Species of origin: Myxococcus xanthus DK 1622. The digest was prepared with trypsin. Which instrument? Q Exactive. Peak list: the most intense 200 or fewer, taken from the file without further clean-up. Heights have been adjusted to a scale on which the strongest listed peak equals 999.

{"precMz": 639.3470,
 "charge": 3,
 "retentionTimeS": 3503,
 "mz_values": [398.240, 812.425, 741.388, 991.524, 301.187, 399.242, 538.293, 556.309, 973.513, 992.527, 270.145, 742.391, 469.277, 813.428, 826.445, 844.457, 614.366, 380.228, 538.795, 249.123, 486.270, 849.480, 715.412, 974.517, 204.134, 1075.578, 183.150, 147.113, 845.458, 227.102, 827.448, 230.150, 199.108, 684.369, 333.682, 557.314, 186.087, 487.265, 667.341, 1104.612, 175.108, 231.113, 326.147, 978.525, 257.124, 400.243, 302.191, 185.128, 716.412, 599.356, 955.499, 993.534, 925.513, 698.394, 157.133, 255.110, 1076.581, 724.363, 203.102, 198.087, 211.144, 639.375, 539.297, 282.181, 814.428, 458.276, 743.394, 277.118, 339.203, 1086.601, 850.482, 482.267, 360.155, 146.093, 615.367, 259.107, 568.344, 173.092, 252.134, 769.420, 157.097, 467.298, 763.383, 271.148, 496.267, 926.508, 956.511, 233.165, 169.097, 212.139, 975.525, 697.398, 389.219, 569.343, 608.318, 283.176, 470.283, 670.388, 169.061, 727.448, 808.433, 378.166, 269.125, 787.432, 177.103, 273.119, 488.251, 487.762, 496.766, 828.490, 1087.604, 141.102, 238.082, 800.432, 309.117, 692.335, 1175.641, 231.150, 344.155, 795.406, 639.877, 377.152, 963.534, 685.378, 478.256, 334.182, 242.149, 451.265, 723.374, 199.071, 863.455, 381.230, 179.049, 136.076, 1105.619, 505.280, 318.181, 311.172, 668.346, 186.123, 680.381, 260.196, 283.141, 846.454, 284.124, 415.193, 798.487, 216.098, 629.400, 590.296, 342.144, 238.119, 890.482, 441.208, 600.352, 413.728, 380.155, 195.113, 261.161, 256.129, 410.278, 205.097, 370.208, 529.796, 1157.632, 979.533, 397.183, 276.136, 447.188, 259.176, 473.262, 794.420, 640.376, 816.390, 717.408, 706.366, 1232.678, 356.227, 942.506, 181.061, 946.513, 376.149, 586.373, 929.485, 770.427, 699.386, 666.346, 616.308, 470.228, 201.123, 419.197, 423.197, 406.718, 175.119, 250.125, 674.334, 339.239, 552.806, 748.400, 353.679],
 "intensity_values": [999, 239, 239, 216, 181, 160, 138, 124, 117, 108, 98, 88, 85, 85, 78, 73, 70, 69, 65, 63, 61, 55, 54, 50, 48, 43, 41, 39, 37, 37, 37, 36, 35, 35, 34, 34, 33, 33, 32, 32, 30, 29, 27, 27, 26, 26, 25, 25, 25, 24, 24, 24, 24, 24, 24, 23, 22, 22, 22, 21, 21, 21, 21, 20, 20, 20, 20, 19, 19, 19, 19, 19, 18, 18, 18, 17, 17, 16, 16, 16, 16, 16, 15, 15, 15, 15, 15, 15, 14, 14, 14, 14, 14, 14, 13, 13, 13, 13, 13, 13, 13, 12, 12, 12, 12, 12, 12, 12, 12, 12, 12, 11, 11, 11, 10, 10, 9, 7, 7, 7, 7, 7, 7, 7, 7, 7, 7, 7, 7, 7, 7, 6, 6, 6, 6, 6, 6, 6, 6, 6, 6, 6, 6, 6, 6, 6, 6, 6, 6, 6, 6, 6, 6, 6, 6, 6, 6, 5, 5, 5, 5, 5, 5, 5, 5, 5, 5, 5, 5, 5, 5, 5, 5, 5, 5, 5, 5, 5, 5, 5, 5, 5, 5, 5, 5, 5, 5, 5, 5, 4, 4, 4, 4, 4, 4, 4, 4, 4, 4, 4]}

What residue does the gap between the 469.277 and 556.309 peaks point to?
The difference is 87.032, which corresponds to serine (S), residue mass 87.032.

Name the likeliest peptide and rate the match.
  EFTKPIAGFIAGQSAPPGK [very high, 99%]

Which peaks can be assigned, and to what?
147.11 is y1 +K | 204.13 is y2 +G | 301.19 is y3 +P | 398.24 is y4 +P | 469.28 is y5 +A | 556.31 is y6 +S | 684.37 is y7 +Q | 741.39 is y8 +G | 812.43 is y9 +A | 406.72 is y9^2 | 925.51 is y10 +I | 277.12 is b2 +EF | 378.17 is b3 +T | 787.43 is b7 | 844.46 is b8 +G | 991.52 is b9 +F | 496.27 is b9^2 | 1104.61 is b10 +I | 552.81 is b10^2 | 1175.64 is b11 +A | 1232.68 is b12 +G | 808.43 is b16^2 | 186.12 is y2-H2O | 283.18 is y3-H2O | 380.23 is y4-H2O | 538.29 is y6-H2O | 270.15 is y6-NH3^2 | 667.34 is y7-NH3 | 333.68 is y7-H2O^2 | 723.37 is y8-H2O | 724.36 is y8-NH3 | 794.42 is y9-H2O | 795.41 is y9-NH3 | 259.11 is b2-H2O | 360.16 is b3-H2O | 488.25 is b4-H2O | 698.39 is b6-H2O | 769.42 is b7-H2O | 826.45 is b8-H2O | 413.73 is b8-H2O^2 | 973.51 is b9-H2O | 487.27 is b9-H2O^2 | 1086.60 is b10-H2O | 1157.63 is b11-H2O | 608.32 is b12-NH3^2 | 249.12 is a2 | 963.53 is a9 | 141.10 is int AP-CO | 157.13 is int IA-CO | 169.10 is int AP | 177.10 is int GF-CO | 183.15 is int PI-CO | 185.13 is int IA | 186.09 is int GQ | 195.11 is int PP | 198.09 is int QS-H2O | 205.10 is int GF | 211.14 is int PI | 212.14 is int TK-H2O | 216.10 is int QS | 230.15 is int TK | 233.17 is int FI-CO | 238.12 is int SAP-H2O | 242.15 is int IAG | 252.13 is int PPG | 255.11 is int GQS-H2O | 256.13 is int SAP | 257.12 is int AGQ | 261.16 is int FI | 273.12 is int GQS | 276.14 is int AGF | 282.18 is int PIA | 318.18 is int GFI | 339.20 is int PIAG | 339.24 is int KPI | 344.16 is int AGQS | 370.21 is int IAGQ | 389.22 is int IAGF | 410.28 is int KPIA | 486.27 is int PIAGF | 599.36 is int PIAGFI | 250.13 is a2+i | 302.19 is y3+i | 334.18 is y7-H2O^2+i | 381.23 is y4-H2O+i | 399.24 is y4+i | 400.24 is y4+2i | 470.28 is y5+i | 487.76 is b9-H2O^2+i | 496.77 is b9^2+i | 539.30 is y6-H2O+i | 557.31 is y6+i | 668.35 is y7-NH3+i | 685.38 is y7+i | 742.39 is y8+i | 743.39 is y8+2i | 770.43 is b7-H2O+i | 813.43 is y9+i | 814.43 is y9+2i | 827.45 is b8-H2O+i | 845.46 is b8+i | 846.45 is b8+2i | 926.51 is y10+i | 974.52 is b9-H2O+i | 975.53 is b9-H2O+2i | 992.53 is b9+i | 993.53 is b9+2i | 1087.60 is b10-H2O+i | 1105.62 is b10+i

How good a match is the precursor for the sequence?
Compared with the calculated m/z (639.3474), the error amounts to -0.6 ppm.

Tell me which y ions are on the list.
y1, y2, y3, y4, y5, y6, y7, y8, y9 and y10.

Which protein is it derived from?
Succinate--CoA ligase [ADP-forming] subunit alpha (sucD, Q1D6I8), residues 228 to 246.

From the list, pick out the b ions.
b2, b3, b7, b8, b9, b10, b11, b12 and b16.